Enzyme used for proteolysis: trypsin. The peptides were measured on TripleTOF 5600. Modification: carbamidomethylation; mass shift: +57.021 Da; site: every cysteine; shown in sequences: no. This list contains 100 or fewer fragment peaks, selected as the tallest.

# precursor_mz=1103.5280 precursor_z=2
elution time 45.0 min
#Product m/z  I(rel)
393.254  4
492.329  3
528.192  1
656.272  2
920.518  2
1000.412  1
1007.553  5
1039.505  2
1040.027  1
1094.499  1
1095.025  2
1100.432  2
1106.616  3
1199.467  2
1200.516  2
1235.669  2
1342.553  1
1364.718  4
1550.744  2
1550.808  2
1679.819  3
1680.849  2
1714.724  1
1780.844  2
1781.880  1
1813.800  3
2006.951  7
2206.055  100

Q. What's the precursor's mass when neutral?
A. 2205.041 Da, obtained as 2 × (m/z − 1.00728).

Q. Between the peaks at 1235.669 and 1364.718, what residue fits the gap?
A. Here the gap is 129.049, a match for glutamate (E) with its residue mass of 129.043.

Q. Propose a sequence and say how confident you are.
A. GAAPETEGEEEVSSNNIVFVK (0.99)

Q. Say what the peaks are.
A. 393.254 [y3] | 920.518 [y8] | 1007.553 [y9] | 1106.616 [y10] | 1235.669 [y11] | 1364.718 [y12] | 1550.744 [y14] | 1679.819 [y15] | 1780.844 [y16] | 2006.951 [y18] | 1039.505 [y19(2+)] | 1100.432 [b11] | 1714.724 [b17] | 1813.800 [b18] | 1095.025 [p-NH3(2+)] | 2206.055 [p]